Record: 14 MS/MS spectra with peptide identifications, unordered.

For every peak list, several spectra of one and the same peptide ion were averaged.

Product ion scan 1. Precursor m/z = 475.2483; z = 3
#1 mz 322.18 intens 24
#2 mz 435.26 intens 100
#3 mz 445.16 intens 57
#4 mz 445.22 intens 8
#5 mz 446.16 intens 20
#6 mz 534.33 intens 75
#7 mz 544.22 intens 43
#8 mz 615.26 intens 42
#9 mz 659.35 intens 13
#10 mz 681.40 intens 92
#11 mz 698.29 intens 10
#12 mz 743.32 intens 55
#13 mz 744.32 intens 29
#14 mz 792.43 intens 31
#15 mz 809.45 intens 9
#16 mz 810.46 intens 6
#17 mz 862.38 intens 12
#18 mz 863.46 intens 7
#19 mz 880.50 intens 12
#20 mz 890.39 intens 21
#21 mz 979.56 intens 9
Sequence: FC(+57.02)HVAQFVLFR (firm, 99%)
Molecular formula: C68H98N18O14S
Peaks accounted for: 322.18 -> y2, 435.26 -> y3, 445.16 -> b3, 446.16 -> b3+i, 534.33 -> y4, 544.22 -> b4, 615.26 -> b5, 681.40 -> y5, 743.32 -> b6, 744.32 -> b6+i, 792.43 -> y6-NH3, 809.45 -> y6, 810.46 -> y6+i, 862.38 -> a7, 863.46 -> y7-NH3, 880.50 -> y7, 890.39 -> b7, 979.56 -> y8

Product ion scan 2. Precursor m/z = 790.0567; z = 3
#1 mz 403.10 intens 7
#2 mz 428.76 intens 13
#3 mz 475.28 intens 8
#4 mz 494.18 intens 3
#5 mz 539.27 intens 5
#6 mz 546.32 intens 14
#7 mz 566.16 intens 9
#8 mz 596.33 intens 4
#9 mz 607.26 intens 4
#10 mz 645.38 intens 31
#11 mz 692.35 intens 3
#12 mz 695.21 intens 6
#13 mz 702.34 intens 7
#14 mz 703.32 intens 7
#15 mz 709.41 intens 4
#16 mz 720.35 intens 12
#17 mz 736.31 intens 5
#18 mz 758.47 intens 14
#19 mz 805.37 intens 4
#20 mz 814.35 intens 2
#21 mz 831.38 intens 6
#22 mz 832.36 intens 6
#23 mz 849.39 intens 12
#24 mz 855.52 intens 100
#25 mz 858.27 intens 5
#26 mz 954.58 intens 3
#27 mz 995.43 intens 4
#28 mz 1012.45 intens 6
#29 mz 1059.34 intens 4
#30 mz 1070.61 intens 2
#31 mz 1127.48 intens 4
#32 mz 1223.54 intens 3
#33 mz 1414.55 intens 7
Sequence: ELLSNYEYDGDDVPIVAGSALK (good, 90%)
Molecular formula: C105H162N24O38
Peaks accounted for: 403.10 -> internal DGDD, 475.28 -> y5, 494.18 -> internal SNYE, 539.27 -> b5-H2O, 546.32 -> y6, 645.38 -> y7, 692.35 -> a6, 702.34 -> b6-H2O, 703.32 -> b6-NH3, 720.35 -> b6, 758.47 -> y8, 831.38 -> b7-H2O, 832.36 -> b7-NH3, 849.39 -> b7, 855.52 -> y9, 954.58 -> y10, 995.43 -> b8-NH3, 1012.45 -> b8, 1127.48 -> b9, 1414.55 -> b12

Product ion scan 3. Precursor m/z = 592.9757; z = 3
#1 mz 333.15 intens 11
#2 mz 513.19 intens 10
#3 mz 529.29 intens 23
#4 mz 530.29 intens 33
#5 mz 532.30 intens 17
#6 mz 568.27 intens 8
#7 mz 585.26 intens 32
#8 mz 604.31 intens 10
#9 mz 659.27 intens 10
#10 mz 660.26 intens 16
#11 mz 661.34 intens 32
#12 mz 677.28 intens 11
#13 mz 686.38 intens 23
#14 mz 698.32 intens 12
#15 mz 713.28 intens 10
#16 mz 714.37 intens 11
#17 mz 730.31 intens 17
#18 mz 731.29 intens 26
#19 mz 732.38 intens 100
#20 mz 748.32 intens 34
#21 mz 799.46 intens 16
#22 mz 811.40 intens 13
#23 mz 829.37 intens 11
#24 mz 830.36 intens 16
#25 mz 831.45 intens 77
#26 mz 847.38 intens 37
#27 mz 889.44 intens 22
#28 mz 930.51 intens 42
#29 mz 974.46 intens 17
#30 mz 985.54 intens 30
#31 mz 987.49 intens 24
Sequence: FANAGDTAVVVAENTAVK (good, 90%)
Molecular formula: C77H125N21O27
Peaks accounted for: 333.15 -> b3, 532.30 -> y5, 659.27 -> b7-H2O, 661.34 -> y6, 677.28 -> b7, 714.37 -> y7-H2O, 730.31 -> b8-H2O, 731.29 -> b8-NH3, 732.38 -> y7, 748.32 -> b8, 829.37 -> b9-H2O, 830.36 -> b9-NH3, 831.45 -> y8, 847.38 -> b9, 930.51 -> y9

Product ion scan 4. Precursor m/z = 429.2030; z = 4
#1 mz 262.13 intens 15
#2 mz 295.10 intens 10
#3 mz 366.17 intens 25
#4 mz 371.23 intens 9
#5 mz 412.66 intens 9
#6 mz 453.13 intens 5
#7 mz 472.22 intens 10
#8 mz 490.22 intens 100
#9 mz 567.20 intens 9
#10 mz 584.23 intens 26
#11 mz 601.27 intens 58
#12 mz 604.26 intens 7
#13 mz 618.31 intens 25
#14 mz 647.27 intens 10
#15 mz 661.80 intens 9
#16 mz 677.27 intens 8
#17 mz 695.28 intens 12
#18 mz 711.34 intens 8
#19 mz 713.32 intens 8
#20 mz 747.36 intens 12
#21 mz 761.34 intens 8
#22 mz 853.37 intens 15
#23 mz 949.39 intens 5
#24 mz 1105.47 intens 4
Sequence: FVEHPENNEKPMDK (good, 90%)
Molecular formula: C74H112N20O25S
Peaks accounted for: 262.13 -> y2, 366.17 -> internal VEH, 472.22 -> y4-H2O, 490.22 -> y4, 601.27 -> y10(2+), 604.26 -> b10-NH3(2+), 618.31 -> y5, 747.36 -> y6, 853.37 -> b7, 949.39 -> b8-H2O

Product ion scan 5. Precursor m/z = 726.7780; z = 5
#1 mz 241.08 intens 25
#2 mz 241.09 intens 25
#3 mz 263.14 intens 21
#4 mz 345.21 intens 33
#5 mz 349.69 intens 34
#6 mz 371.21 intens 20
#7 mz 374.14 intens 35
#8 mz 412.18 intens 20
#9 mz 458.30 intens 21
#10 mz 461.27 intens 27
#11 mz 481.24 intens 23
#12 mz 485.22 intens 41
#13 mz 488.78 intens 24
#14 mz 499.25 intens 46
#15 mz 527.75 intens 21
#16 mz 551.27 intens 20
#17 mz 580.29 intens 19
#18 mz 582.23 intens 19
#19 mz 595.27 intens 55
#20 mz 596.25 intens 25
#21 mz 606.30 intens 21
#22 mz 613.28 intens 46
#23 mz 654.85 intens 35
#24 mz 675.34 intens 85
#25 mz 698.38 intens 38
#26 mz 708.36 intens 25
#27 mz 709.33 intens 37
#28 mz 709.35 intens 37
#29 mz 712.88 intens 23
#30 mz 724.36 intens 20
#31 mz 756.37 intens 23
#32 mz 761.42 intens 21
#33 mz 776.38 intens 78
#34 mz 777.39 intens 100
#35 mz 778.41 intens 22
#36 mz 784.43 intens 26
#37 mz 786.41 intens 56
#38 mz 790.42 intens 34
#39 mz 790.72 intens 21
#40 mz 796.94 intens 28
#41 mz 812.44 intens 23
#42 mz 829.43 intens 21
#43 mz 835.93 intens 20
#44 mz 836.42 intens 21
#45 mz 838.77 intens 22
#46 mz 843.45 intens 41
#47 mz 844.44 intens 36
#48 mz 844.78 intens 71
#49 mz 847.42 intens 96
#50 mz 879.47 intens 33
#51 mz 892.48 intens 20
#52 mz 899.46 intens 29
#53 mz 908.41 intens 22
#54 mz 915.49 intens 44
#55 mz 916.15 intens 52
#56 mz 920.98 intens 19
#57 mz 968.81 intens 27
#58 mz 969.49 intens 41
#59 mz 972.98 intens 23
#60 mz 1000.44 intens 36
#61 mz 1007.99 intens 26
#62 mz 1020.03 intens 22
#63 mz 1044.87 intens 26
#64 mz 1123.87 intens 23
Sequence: EQLQNLC(+57.02)NVYALYILHKHLGDFLATGC(+57.02)ITPK (good, 90%)
Molecular formula: C164H257N43O46S2
Peaks accounted for: 241.08 -> b2-NH3, 345.21 -> y3, 374.14 -> internal C(+57.02)NV, 458.30 -> y4, 461.27 -> internal ALYI, 481.24 -> b4-H2O, 499.25 -> b4, 595.27 -> b5-H2O, 596.25 -> b5-NH3, 613.28 -> b5, 675.34 -> y6, 708.36 -> b6-H2O, 709.35 -> b6-NH3, 756.37 -> y14-H2O(2+), 776.38 -> y7, 784.43 -> b19(3+), 829.43 -> y15(2+), 844.44 -> y22(3+), 844.78 -> y22(3+)+i, 847.42 -> y8, 915.49 -> y24(3+), 968.81 -> y25(3+), 1000.44 -> b8

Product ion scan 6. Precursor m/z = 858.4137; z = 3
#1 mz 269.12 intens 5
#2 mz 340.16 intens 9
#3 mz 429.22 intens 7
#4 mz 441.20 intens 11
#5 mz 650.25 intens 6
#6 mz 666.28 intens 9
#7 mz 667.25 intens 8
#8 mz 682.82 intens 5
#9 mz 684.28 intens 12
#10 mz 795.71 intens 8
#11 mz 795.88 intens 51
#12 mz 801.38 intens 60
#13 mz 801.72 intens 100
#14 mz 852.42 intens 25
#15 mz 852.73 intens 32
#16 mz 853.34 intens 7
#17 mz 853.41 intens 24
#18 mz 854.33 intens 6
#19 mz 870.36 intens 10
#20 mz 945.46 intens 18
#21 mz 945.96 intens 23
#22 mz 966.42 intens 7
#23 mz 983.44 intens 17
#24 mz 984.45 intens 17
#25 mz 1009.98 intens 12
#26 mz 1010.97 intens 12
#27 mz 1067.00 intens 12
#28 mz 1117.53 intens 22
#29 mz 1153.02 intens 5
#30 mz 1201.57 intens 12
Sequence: GNPATNEWIPSAN(+0.98)TVYPASDKPSR (good, 90%)
Molecular formula: C112H169N31O39
Peaks accounted for: 269.12 -> b3, 340.16 -> b4, 429.22 -> y8(2+), 441.20 -> b5, 666.28 -> b7-H2O, 667.25 -> b7-NH3, 684.28 -> b7, 795.88 -> y15(2+), 801.38 -> y22(3+), 801.72 -> y22(3+)+i, 852.42 -> y16(2+), 852.73 -> parent-NH3(3+), 853.34 -> b8-NH3, 854.33 -> b8-NH3+i, 870.36 -> b8, 945.46 -> y17(2+), 945.96 -> y17(2+)+i, 966.42 -> b9-NH3, 983.44 -> b9, 984.45 -> b9+i, 1009.98 -> y18(2+), 1067.00 -> y19(2+), 1117.53 -> y20(2+), 1153.02 -> y21(2+), 1201.57 -> y22(2+)

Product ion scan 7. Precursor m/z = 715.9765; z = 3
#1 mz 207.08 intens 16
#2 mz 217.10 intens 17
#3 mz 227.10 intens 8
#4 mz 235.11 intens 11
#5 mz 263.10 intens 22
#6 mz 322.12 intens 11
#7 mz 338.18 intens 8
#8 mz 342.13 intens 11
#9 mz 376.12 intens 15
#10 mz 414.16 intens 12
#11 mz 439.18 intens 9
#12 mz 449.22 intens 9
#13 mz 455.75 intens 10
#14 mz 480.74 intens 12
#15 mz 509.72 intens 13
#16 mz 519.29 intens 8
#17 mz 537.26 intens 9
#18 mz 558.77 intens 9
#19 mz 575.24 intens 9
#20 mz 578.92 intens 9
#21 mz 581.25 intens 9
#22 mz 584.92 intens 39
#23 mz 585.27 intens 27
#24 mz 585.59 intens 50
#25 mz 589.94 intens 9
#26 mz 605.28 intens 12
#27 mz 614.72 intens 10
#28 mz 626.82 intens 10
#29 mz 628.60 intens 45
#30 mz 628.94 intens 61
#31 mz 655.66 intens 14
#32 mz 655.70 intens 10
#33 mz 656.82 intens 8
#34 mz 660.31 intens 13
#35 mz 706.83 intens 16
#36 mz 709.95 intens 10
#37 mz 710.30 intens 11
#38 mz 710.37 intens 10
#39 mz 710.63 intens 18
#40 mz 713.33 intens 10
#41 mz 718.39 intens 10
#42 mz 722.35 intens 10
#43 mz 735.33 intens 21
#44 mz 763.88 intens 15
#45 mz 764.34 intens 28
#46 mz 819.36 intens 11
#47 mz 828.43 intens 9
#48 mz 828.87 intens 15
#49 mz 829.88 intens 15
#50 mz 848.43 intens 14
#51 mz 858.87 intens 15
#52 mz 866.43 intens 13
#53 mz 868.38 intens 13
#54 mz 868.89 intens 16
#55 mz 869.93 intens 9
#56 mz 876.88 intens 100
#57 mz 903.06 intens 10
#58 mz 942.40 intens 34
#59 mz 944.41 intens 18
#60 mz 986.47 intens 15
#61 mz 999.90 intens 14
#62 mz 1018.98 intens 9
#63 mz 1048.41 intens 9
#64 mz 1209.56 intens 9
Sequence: FDMPEDMAHSHLGMVTDGR (good, 90%)
Molecular formula: C89H136N26O30S3
Peaks accounted for: 235.11 -> a2, 263.10 -> b2, 338.18 -> internal SHL, 342.13 -> internal PED, 376.12 -> b3-H2O, 584.92 -> y16(3+), 605.28 -> y11(2+), 628.60 -> y17(3+), 628.94 -> y17(3+)+i, 660.31 -> y6-H2O, 709.95 -> parent-H2O(3+), 710.30 -> parent-NH3(3+), 710.63 -> parent-NH3(3+)+i, 735.33 -> y7, 819.36 -> y15-H2O(2+), 848.43 -> y8, 868.38 -> y16-NH3(2+), 868.89 -> y16-NH3(2+)+i, 876.88 -> y16(2+), 942.40 -> y17(2+), 999.90 -> y18(2+), 1209.56 -> y11

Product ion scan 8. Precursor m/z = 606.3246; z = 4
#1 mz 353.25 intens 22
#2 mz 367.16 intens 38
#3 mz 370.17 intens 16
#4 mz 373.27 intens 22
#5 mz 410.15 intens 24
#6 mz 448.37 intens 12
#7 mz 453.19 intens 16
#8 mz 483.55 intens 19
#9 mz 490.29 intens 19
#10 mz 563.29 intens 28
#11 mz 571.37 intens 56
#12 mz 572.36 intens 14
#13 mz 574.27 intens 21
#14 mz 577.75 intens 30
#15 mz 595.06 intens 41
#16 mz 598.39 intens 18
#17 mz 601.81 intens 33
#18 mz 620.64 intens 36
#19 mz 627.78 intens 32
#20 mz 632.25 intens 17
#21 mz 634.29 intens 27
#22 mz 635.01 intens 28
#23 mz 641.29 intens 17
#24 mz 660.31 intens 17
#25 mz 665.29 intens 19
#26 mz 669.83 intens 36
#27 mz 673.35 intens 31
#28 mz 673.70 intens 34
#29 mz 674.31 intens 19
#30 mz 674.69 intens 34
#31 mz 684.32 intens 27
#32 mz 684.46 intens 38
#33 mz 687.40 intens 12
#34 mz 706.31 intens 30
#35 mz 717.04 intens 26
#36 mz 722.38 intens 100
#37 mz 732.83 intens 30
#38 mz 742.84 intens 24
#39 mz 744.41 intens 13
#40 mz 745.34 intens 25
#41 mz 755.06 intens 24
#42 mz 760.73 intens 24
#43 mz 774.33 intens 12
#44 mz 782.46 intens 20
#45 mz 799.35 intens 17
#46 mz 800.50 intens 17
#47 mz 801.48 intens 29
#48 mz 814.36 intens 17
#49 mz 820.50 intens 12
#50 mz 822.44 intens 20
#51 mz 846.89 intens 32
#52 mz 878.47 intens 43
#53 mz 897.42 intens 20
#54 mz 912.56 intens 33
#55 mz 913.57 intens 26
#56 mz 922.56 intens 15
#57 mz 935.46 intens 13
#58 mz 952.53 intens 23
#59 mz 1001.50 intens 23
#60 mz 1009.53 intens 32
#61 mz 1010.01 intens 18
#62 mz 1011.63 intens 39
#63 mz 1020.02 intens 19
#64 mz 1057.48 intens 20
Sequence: GSLFDFLHNEHNVLDLPTLLK (good, 90%)
Molecular formula: C112H172N28O32
Peaks accounted for: 373.27 -> y3, 571.37 -> y5, 601.81 -> parent-H2O(4+), 635.01 -> y16(3+), 673.35 -> y17(3+), 673.70 -> y17(3+)+i, 684.46 -> y6, 706.31 -> b12(2+), 722.38 -> y18(3+), 744.41 -> y13-H2O(2+), 782.46 -> y7-NH3, 878.47 -> y15(2+), 912.56 -> y8, 913.57 -> y8+i, 1009.53 -> y17(2+), 1010.01 -> y17(2+)+i, 1011.63 -> y9

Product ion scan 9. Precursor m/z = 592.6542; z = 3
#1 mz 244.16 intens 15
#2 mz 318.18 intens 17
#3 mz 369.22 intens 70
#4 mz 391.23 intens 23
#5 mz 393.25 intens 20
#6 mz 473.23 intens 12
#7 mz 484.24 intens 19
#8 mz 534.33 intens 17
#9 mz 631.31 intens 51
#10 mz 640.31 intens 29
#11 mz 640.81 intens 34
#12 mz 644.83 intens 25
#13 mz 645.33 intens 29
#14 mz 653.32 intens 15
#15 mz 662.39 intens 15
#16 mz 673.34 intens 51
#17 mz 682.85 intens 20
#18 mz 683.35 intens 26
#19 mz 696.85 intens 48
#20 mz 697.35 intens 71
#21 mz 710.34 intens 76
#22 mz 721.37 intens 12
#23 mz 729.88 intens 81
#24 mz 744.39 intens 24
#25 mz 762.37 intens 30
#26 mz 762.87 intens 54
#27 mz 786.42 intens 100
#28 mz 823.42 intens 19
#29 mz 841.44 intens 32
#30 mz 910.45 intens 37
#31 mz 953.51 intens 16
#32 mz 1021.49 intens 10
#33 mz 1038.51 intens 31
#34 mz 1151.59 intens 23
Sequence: GFLLGHLQSLGFDFPK (firm, 99%)
Molecular formula: C86H126N20O21
Peaks accounted for: 244.16 -> y2, 318.18 -> b3, 391.23 -> y3, 644.83 -> y11(2+), 645.33 -> y11(2+)+i, 653.32 -> y5, 673.34 -> y12(2+), 710.34 -> y6, 721.37 -> y13-NH3(2+), 729.88 -> y13(2+), 786.42 -> y14(2+), 823.42 -> y7, 910.45 -> y8, 953.51 -> b9, 1021.49 -> y9-NH3, 1038.51 -> y9, 1151.59 -> y10

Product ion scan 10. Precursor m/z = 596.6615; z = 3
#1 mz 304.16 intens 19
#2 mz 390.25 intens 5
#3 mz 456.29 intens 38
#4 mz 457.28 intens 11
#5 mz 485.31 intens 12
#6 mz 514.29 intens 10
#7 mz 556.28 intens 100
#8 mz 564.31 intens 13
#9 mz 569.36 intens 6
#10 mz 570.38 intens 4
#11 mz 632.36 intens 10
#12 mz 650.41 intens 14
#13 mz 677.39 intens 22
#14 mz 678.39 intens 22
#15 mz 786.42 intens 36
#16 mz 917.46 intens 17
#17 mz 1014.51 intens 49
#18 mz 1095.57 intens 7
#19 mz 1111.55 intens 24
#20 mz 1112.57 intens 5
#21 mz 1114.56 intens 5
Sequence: FIFVGLPPMGC(+57.02)LPIAR (good, 90%)
Molecular formula: C85H134N20O18S2
Peaks accounted for: 304.16 -> internal FVG, 456.29 -> y4, 457.28 -> y4+i, 556.28 -> y10(2+), 564.31 -> b5, 569.36 -> y5, 677.39 -> b6, 786.42 -> y7, 917.46 -> y8, 1014.51 -> y9

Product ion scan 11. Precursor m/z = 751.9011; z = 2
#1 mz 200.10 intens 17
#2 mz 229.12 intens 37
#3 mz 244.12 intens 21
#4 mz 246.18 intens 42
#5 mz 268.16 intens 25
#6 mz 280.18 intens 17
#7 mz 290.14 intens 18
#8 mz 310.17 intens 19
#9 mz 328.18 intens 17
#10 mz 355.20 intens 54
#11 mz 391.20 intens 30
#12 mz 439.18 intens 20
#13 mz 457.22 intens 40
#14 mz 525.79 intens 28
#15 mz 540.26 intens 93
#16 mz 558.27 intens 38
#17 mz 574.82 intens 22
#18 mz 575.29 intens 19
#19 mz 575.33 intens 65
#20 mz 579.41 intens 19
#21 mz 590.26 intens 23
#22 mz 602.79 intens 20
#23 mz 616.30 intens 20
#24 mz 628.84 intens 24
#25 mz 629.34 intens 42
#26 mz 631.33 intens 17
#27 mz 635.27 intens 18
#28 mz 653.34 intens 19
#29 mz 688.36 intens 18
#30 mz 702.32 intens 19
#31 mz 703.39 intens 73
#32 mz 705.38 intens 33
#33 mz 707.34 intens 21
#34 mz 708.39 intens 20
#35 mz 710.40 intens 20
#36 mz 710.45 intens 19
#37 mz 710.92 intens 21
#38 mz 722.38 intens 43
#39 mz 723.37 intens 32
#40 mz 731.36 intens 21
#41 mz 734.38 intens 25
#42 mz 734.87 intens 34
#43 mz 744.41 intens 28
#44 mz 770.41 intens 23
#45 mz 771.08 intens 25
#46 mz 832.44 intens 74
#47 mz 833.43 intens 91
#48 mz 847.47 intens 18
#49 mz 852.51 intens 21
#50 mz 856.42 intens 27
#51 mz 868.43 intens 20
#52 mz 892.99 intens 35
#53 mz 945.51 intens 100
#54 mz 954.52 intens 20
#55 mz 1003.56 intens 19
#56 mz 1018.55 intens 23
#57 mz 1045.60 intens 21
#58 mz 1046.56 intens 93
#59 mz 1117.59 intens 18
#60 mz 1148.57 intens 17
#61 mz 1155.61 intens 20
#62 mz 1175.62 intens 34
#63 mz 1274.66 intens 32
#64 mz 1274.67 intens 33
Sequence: EVVETLEQIESVK (firm, 99%)
Molecular formula: C65H111N15O25
Peaks accounted for: 229.12 -> b2, 246.18 -> y2, 310.17 -> b3-H2O, 328.18 -> b3, 457.22 -> b4, 540.26 -> b5-H2O, 558.27 -> b5, 575.33 -> y5, 628.84 -> y11-H2O(2+), 629.34 -> y11-NH3(2+), 653.34 -> b6-H2O, 703.39 -> y6, 832.44 -> y7, 945.51 -> y8, 1046.56 -> y9, 1175.62 -> y10, 1274.67 -> y11

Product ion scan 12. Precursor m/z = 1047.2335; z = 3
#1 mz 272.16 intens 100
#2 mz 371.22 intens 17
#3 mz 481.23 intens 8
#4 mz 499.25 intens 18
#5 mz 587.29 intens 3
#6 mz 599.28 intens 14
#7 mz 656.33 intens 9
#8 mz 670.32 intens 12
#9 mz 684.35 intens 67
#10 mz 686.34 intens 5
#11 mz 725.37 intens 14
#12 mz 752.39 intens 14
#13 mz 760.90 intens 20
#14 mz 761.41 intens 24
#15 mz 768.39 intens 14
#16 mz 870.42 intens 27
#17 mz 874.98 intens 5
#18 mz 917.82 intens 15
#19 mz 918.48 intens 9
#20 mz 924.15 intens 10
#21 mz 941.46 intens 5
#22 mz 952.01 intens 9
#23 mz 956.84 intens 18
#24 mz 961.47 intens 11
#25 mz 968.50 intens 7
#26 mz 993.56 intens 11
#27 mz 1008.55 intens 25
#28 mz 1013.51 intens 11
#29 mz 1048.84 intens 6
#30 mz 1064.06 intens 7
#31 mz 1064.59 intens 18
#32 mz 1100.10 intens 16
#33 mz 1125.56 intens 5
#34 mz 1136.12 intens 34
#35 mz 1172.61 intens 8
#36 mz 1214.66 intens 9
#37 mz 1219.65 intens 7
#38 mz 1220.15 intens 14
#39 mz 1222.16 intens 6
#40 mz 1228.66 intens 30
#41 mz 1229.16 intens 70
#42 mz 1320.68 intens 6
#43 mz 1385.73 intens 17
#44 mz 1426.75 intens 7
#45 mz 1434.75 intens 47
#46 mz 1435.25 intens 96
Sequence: GPSVASPGVLKPDIMAPGLNILAAWPSEVPVG (good, 90%)
Molecular formula: C144H231N35O41S
Peaks accounted for: 272.16 -> y3, 371.22 -> y4, 481.23 -> b6-H2O, 499.25 -> b6, 587.29 -> y6, 684.35 -> y7, 725.37 -> b15(2+), 752.39 -> b9, 760.90 -> b16(2+), 761.41 -> b16(2+)+i, 870.42 -> y8, 941.46 -> y9, 993.56 -> b11, 1064.59 -> b22(2+), 1100.10 -> b23(2+), 1125.56 -> y11, 1219.65 -> b25-H2O(2+), 1220.15 -> b25-NH3(2+), 1228.66 -> b25(2+), 1229.16 -> b25(2+)+i, 1320.68 -> b27(2+), 1434.75 -> b29(2+), 1435.25 -> b29(2+)+i

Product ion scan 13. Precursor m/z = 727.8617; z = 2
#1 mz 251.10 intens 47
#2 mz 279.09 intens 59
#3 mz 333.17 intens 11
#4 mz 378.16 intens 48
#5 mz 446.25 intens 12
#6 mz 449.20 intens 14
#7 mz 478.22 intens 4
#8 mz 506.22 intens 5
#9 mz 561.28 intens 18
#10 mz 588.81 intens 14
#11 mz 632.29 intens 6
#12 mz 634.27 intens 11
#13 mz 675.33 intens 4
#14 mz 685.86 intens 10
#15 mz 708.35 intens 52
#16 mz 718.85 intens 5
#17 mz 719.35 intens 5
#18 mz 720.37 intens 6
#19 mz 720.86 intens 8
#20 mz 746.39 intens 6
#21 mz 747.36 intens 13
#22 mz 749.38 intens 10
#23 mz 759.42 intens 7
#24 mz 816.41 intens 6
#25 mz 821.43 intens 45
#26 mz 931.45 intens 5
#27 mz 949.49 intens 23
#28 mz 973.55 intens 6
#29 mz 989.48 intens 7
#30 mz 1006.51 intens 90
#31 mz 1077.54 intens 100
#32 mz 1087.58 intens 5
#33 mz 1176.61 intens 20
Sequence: DYVAGQIFDLADK (firm, 99%)
Molecular formula: C66H99N15O22
Peaks accounted for: 251.10 -> a2, 279.09 -> b2, 333.17 -> y3, 378.16 -> b3, 446.25 -> y4, 449.20 -> b4, 478.22 -> a5, 506.22 -> b5, 561.28 -> y5, 588.81 -> y11(2+), 634.27 -> b6, 708.35 -> y6, 718.85 -> parent-H2O(2+), 719.35 -> parent-H2O(2+)+i, 747.36 -> b7, 821.43 -> y7, 949.49 -> y8, 989.48 -> y9-NH3, 1006.51 -> y9, 1077.54 -> y10, 1176.61 -> y11

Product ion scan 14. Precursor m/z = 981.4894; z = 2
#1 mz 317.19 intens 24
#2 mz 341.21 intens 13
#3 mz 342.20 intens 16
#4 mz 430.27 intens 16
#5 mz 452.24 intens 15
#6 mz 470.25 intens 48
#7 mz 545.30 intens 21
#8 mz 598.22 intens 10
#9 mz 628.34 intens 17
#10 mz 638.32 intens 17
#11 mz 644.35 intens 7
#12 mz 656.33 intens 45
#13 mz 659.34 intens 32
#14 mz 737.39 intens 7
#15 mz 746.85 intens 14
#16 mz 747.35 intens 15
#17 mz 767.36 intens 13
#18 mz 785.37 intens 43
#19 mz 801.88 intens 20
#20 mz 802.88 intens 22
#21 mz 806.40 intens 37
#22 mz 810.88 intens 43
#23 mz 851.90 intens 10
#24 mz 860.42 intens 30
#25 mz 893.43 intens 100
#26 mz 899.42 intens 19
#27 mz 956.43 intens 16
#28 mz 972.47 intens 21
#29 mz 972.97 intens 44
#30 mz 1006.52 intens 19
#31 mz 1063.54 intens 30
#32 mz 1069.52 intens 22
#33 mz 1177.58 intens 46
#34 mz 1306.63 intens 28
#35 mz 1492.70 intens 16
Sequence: ELVQWENGLSFNDIAAR (firm, 99%)
Molecular formula: C87H132N24O28
Peaks accounted for: 317.19 -> y3, 341.21 -> internal LVQ, 342.20 -> b3, 430.27 -> y4, 452.24 -> b4-H2O, 470.25 -> b4, 545.30 -> y5, 628.34 -> a5, 638.32 -> b5-H2O, 656.33 -> b5, 659.34 -> y6, 746.85 -> y13(2+), 747.35 -> y13(2+)+i, 767.36 -> b6-H2O, 785.37 -> b6, 801.88 -> y14-H2O(2+), 806.40 -> y7, 810.88 -> y14(2+), 851.90 -> y15-NH3(2+), 860.42 -> y15(2+), 893.43 -> y8, 899.42 -> b7, 956.43 -> b8, 972.47 -> parent-H2O(2+), 972.97 -> parent-NH3(2+), 1006.52 -> y9, 1063.54 -> y10, 1069.52 -> b9, 1177.58 -> y11, 1306.63 -> y12, 1492.70 -> y13

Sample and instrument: The sample was sourced from Zea mays. Precursors were fragmented using CID.